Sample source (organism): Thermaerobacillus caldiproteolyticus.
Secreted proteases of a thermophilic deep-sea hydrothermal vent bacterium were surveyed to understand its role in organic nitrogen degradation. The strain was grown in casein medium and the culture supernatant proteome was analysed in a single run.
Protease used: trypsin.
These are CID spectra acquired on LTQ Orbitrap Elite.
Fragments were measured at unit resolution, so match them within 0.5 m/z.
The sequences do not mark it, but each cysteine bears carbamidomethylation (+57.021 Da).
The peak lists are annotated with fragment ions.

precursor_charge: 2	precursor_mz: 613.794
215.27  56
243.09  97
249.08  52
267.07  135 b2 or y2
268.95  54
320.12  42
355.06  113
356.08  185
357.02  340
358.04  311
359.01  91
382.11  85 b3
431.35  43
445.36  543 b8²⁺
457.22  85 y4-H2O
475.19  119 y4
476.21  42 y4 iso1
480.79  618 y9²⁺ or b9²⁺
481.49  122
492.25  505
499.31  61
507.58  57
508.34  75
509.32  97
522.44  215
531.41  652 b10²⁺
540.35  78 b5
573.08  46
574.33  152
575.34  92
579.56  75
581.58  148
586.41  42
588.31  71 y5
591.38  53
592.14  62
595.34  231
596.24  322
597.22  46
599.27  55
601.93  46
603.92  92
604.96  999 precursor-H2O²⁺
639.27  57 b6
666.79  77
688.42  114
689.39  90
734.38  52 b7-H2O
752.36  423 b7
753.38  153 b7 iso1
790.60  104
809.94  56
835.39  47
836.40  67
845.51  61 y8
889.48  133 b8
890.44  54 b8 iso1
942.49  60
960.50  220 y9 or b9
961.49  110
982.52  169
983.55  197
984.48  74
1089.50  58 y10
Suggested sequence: HEDGTVLHATF
Confidence in the match: 0.99
Modifications: none
Chemical formula: C54H79N15O18
Theoretical neutral mass: 1225.5728 Da
Matched intensity: 47%
Source protein: Putative 3-demethylubiquinone-9 3-methyltransferase (Glyoxalase superfamily) (HNR31_002993, A0A7V9Z8U0)
Location: 40-50
Species: Thermaerobacillus caldiproteolyticus
Neutral mass: 1225.573 Da
Peptide ends: one end was not made by the enzyme
Order taken from the database: E2-D3, G4-T5, A9-T10